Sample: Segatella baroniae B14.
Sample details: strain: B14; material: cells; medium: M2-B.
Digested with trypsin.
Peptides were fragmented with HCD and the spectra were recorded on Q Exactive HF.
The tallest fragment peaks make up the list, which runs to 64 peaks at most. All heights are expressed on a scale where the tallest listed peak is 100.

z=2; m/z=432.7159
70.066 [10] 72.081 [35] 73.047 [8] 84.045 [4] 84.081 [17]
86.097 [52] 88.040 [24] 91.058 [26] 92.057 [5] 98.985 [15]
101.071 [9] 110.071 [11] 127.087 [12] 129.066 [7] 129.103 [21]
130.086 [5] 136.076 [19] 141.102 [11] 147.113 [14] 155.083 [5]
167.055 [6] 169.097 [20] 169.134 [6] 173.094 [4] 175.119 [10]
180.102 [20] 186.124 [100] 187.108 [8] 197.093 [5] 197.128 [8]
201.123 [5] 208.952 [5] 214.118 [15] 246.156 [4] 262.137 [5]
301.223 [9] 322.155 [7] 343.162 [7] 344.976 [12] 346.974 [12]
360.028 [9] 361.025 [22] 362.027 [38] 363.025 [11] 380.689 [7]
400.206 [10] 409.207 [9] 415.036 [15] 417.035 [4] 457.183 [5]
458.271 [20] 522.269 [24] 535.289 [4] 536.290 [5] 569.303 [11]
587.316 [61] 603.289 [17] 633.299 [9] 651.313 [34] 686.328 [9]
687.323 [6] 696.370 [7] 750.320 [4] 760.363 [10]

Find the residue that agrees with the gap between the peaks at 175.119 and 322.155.
Subtraction gives 147.036, which matches the residue mass of methionine (M) with oxidation (147.035).

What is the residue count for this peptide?
It has 7 residues.

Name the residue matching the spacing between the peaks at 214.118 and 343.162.
Subtraction gives 129.044, which matches the residue mass of glutamate (E) (129.043).

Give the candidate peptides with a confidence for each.
NVETVM[+15.9949]R
Reliability: 90%

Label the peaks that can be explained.
  72.081 imm(V)
  84.045 imm(E-18)
  175.119 y1
  186.124 a2
  197.093 b2-17
  214.118 b2
  322.155 y2
  343.162 b3
  458.271 y4-64
  522.269 y4
  587.316 y5-64
  633.299 y5-18
  651.313 y5

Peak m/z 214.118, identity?
The ion b2 accounts for m/z 214.118: the first 2 residues (NV), charge 1+.

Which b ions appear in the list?
b2 and b3.

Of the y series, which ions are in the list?
y1, y2, y4 and y5.

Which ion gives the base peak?
The peak at m/z 186.124 is a2: the first 2 residues (NV), charge 1+, minus CO.